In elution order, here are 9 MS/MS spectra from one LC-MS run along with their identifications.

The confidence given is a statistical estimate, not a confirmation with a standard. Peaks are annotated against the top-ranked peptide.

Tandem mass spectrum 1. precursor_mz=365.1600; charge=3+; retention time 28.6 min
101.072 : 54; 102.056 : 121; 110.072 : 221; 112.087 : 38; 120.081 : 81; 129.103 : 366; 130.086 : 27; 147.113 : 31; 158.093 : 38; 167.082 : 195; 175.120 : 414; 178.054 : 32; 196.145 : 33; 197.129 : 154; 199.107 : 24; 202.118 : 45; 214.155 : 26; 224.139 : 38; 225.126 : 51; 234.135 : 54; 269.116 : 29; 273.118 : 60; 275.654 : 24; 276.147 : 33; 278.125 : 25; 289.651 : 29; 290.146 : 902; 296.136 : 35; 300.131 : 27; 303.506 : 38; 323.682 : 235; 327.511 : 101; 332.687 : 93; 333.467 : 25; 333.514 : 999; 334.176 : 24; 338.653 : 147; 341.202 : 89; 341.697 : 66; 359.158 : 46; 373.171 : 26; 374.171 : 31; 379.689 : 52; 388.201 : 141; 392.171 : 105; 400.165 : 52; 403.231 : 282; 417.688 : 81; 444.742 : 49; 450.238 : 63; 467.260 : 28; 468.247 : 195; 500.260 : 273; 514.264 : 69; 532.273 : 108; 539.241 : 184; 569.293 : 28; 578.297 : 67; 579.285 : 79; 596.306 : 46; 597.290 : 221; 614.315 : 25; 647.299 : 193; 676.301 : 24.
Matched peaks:
y1 175.12
imm(H) 110.07
y4 539.24
y5^2+ 338.65
y3 392.17
y7^2+ 417.69
imm(F) 120.08
a1 101.07
b4-18 400.17
prec-18^3+ 359.16
imm(R-17) 112.09
y1-17 158.09
int. SAH 296.14
y6^2+ 374.17
b5-18^2+ 269.12
b5^2+ 278.13
y5 676.30
Putative IDs:
1. QMSAHFGC[Carbamidomethyl]R (firm)
Backbone bonds with an ion: 6 of 8
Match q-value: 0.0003
Source protein: 2-oxoisovalerate dehydrogenase subunit alpha (KB449_10440, A0ABT6TGF2)
Observed mass: 1092.458 Da

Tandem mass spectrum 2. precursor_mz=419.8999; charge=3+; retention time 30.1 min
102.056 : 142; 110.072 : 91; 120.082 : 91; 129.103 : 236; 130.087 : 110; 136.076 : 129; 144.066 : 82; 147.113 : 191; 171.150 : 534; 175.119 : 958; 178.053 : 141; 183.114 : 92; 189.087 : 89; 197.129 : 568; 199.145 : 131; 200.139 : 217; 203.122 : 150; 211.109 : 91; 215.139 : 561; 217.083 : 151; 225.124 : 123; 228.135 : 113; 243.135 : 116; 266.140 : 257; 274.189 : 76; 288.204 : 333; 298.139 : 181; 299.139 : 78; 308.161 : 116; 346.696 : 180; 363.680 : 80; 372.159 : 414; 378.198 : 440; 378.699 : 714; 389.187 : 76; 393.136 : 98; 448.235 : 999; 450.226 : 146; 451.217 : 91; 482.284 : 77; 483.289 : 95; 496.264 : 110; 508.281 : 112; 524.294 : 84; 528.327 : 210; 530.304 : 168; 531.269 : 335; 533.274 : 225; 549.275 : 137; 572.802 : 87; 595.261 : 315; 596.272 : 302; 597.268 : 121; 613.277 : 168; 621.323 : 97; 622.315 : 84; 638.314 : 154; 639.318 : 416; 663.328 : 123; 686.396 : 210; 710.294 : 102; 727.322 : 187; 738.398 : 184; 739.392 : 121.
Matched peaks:
y1 175.12
a2 215.14
y6 686.40
y4 528.33
imm(E) 102.06
b2-18 225.12
b2 243.14
y9^2+ 508.28
y10^2+ 572.80
Putative IDs:
1. IETDLSAPQKR (firm)
Backbone bonds with an ion: 5 of 10
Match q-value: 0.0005
Source protein: Small ribosomal subunit protein uS12 (rpsL, A0ABT6T978)
Observed mass: 1256.678 Da

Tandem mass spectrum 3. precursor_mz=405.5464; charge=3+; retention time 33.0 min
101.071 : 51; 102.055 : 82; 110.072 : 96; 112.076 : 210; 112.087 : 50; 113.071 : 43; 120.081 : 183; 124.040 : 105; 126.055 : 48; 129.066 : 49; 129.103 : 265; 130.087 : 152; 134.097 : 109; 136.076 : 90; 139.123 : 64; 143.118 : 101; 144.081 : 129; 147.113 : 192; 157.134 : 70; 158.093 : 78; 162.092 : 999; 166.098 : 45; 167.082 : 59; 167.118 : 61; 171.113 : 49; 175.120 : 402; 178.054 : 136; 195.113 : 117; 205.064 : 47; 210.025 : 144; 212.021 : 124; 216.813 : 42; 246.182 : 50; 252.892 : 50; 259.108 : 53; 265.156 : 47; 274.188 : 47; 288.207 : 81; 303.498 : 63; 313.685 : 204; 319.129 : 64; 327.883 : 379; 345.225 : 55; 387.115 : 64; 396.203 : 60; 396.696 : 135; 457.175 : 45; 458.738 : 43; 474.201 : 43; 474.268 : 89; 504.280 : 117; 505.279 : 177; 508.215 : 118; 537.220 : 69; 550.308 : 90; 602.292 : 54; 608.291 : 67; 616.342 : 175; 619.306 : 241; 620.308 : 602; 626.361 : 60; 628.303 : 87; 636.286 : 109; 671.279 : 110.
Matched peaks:
y1-18 129.10
y1 147.11
y1-17 130.09
imm(H) 110.07
y5 628.30
imm(E) 102.06
imm(Q) 101.07
b2 205.06
Putative IDs:
1. GM[Oxidation]LGLVSEQHK (good)
Backbone bonds with an ion: 3 of 10
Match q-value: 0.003
Source protein: Aldo/keto reductase (KB449_11430, A0ABT6THZ2)
Observed mass: 1213.617 Da

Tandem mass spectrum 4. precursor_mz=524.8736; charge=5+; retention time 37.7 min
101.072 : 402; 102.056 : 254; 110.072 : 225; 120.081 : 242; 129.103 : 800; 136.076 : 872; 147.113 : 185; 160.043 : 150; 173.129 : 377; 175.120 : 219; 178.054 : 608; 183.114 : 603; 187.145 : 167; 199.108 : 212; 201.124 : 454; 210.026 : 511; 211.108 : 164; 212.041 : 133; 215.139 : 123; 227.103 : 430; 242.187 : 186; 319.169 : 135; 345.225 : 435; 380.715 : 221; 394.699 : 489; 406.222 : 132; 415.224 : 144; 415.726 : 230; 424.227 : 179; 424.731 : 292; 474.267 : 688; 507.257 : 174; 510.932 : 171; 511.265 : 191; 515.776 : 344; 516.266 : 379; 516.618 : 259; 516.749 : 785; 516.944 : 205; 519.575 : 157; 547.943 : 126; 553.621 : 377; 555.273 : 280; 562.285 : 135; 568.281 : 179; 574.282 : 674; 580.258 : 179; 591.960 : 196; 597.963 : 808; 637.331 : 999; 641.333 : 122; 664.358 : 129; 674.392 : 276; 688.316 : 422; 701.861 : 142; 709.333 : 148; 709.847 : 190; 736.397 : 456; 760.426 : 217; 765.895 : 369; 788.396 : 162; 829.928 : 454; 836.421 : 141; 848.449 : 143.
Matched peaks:
y5 637.33
imm(Y) 136.08
y4 474.27
y6 736.40
b15^2+ 829.93
y3 345.23
imm(Q) 101.07
b15^3+ 553.62
b14^2+ 765.90
imm(E) 102.06
imm(H) 110.07
b14^3+ isotope 511.27
b2 242.19
b14^3+ 510.93
b13^2+ 701.86
y22^3+ 836.42
y5^2+ 319.17
Putative IDs:
1. LKVYAGAEHPHQAQQPEVYELRG (good)
Backbone bonds with an ion: 9 of 22
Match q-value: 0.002
Source protein: Large ribosomal subunit protein uL13 (rplM, A0ABT6T9B7)
Observed mass: 2619.332 Da

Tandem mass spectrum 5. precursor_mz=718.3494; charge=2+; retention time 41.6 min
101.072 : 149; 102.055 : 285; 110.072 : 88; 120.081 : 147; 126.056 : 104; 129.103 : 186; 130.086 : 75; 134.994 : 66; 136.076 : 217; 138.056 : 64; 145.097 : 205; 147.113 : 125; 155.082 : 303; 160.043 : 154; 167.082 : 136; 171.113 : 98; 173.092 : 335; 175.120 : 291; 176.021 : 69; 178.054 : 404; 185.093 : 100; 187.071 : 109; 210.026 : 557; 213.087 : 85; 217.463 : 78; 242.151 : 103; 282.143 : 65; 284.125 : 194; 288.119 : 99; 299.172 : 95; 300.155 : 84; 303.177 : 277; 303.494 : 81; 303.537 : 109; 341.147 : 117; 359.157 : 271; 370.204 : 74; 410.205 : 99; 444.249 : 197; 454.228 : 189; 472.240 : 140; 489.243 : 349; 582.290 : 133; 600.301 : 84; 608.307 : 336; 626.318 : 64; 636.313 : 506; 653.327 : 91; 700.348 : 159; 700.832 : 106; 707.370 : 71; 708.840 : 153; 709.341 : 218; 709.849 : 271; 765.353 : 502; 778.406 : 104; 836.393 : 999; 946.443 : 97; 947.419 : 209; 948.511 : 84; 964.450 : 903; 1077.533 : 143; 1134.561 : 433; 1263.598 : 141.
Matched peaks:
y7 836.39
y8 964.45
y5 636.31
y6 765.35
y10 1134.56
y4 489.24
b2 173.09
b2-18 155.08
y1 175.12
imm(E) 102.06
y2 303.18
b4 359.16
prec-18^2+ 709.34
y8-17 947.42
a2 145.10
a5 444.25
b3-18 284.13
b5-18 454.23
imm(Q) 101.07
imm(F) 120.08
y9 1077.53
y11 1263.60
b5 472.24
b6-18 582.29
b4-18 341.15
int. EG 187.07
int. LQ 242.15
int. TEG 288.12
int. GL 171.11
y8-18 946.44
int. GLQ 299.17
b7-18 653.33
int. EGL 300.16
b6 600.30
int. EGL-18 282.14
Putative IDs:
1. ATEGLQAEFGEQR (firm)
Backbone bonds with an ion: 10 of 12
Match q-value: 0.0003
Source protein: Alpha-ketoacid dehydrogenase subunit beta (KB449_11985, A0ABT6TFT4)
Observed mass: 1434.684 Da

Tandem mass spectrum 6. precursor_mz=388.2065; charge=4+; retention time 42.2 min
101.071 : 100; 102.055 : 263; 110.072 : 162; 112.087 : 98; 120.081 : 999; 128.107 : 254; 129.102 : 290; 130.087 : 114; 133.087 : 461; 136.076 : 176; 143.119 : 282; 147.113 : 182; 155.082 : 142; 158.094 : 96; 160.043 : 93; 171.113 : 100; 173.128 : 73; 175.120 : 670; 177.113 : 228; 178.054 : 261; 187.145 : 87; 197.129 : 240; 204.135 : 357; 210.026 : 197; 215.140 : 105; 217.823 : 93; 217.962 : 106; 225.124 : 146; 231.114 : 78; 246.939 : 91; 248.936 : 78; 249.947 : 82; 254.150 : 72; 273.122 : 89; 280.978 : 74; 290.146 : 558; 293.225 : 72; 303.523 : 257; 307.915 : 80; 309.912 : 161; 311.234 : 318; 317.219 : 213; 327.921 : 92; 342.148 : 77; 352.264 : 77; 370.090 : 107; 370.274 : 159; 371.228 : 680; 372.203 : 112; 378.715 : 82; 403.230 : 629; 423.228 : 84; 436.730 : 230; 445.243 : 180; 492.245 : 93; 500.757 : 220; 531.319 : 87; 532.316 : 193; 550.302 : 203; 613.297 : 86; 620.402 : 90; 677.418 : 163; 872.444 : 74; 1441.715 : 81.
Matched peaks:
imm(F) 120.08
y1 175.12
y3 403.23
y2 290.15
imm(E) 102.06
b7^2+ 436.73
b8^2+ 500.76
y4 550.30
b6^2+ 372.20
imm(Q) 101.07
imm(R-17) 112.09
y1-17 158.09
b8-17^2+ 492.25
y2-17 273.12
b5-17 613.30
b7 872.44
Putative IDs:
1. KSREEIEQFLDR (firm)
Backbone bonds with an ion: 6 of 11
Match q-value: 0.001
Source protein: Thioredoxin family protein (KB449_04785, A0ABT6TBQ5)
Observed mass: 1548.797 Da

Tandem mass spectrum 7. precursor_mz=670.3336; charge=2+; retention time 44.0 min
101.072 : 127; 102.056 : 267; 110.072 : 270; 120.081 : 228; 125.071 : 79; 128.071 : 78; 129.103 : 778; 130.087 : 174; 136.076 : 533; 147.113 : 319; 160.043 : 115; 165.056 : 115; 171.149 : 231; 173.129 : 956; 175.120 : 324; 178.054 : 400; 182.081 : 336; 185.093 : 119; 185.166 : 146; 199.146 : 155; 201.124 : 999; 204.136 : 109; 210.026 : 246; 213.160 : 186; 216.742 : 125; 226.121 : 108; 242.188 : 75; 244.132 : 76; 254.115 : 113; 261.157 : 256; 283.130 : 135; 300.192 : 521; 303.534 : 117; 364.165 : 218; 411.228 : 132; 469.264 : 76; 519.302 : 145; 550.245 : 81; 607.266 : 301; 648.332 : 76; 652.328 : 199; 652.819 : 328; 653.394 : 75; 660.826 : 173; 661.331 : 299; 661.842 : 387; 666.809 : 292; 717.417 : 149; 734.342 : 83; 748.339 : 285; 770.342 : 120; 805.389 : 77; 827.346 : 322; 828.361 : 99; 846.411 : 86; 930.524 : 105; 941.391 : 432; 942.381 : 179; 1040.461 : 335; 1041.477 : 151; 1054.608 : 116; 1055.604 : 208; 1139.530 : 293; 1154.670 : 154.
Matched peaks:
b2 201.12
a2 173.13
y1-18 129.10
imm(Y) 136.08
b3 300.19
y8 941.39
y9 1040.46
y7 827.35
y1 147.11
y5 607.27
prec-18^2+ 661.33
y10 1139.53
int. VV-28 171.15
y3 364.17
y1-17 130.09
int. VV 199.15
y6 770.34
y2 204.14
y4 550.25
Putative IDs:
1. TVVVNGYGWC[Carbamidomethyl]GK (firm)
Backbone bonds with an ion: 10 of 11
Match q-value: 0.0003
Observed mass: 1338.653 Da

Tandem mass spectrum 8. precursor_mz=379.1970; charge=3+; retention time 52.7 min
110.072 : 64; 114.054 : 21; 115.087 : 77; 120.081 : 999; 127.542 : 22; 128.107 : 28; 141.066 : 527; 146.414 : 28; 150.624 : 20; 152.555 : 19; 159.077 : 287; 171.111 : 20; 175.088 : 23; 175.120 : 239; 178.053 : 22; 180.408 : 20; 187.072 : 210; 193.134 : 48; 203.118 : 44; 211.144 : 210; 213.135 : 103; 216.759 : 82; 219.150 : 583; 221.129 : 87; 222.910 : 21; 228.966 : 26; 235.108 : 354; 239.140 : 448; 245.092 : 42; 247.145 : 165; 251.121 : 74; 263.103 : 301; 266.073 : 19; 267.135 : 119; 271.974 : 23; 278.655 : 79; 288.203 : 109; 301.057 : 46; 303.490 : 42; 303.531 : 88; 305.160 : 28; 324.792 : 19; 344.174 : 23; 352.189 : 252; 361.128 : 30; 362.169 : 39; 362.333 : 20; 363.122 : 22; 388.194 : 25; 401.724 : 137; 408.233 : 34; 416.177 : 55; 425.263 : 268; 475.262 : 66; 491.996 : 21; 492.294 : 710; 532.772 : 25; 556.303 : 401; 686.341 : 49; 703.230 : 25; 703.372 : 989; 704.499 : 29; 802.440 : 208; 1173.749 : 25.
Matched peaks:
imm(F) 120.08
y5 703.37
int. FV-28 219.15
y4 556.30
int. DF-28 235.11
int. DF 263.10
a2 159.08
y3 425.26
y5^2+ 352.19
y1 175.12
b2 187.07
y6 802.44
int. FV 247.15
y6^2+ 401.72
y2 288.20
y3^2+ 213.14
y4^2+ 278.66
y7^2+ 475.26
imm(H) 110.07
int. FMH 416.18
y5-17 686.34
int. DFV 362.17
y3-17 408.23
y8^2+ 532.77
Putative IDs:
1. ADFVFMHLR (firm)
Backbone bonds with an ion: 8 of 8
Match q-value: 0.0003
Source protein: Coproheme decarboxylase (chdC, A0ABT6TBU5)
Observed mass: 1134.569 Da

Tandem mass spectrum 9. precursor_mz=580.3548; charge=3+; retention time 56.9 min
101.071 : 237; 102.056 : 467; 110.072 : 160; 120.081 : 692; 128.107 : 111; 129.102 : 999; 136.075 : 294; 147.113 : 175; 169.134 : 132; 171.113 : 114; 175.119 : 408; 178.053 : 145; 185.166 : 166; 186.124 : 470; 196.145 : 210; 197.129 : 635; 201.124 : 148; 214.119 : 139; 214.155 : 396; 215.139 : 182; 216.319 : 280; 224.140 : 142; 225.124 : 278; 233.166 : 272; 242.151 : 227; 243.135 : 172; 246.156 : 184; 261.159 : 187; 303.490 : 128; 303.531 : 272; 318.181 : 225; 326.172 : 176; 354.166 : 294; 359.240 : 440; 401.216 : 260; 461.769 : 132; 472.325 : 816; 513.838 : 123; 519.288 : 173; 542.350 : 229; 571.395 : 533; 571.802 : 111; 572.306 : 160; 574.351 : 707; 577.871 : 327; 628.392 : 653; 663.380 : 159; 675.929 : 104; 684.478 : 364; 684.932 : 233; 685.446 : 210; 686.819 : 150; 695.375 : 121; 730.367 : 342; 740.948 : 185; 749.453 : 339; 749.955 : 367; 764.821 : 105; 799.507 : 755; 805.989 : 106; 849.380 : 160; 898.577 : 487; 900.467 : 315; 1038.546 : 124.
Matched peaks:
y4 472.33
y7 799.51
prec-18^3+ 574.35
y12^2+ 628.39
int. LT-18 197.13
y5 571.40
y8 898.58
int. GK 186.12
imm(E) 102.06
y3 359.24
y1 175.12
a2 214.16
y14^2+ isotope 749.96
y6 684.48
y14^2+ 749.45
y11^2+ 577.87
b3-17 354.17
b2-17 225.12
a1 101.07
y13^2+ 684.93
y10^2+ 542.35
b2 242.15
y14-17^2+ 740.95
y2 246.16
int. LT 215.14
b10-18^2+ 519.29
int. LE 243.14
b2-18 224.14
b9-18^2+ 461.77
b10-17 1038.55
y9^2+ 513.84
b7-18 695.38
y15^2+ 805.99
y13-18^2+ 675.93
Putative IDs:
1. QLELTAGKVDLVILAR (firm)
Backbone bonds with an ion: 15 of 15
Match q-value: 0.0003
Source protein: Formyltetrahydrofolate deformylase (purU, A0ABT6TK66)
Observed mass: 1738.043 Da

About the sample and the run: organism=Cohnella sp. Sample details: strain: 56 VKM B-36720; genome: JAZDQE000000000; material: culture supernatant (secretome); extract: in-gel tryptic digest. Digestion was done with trypsin. The peptide ions were fragmented by HCD; the mass spectrometer was Q Exactive HF.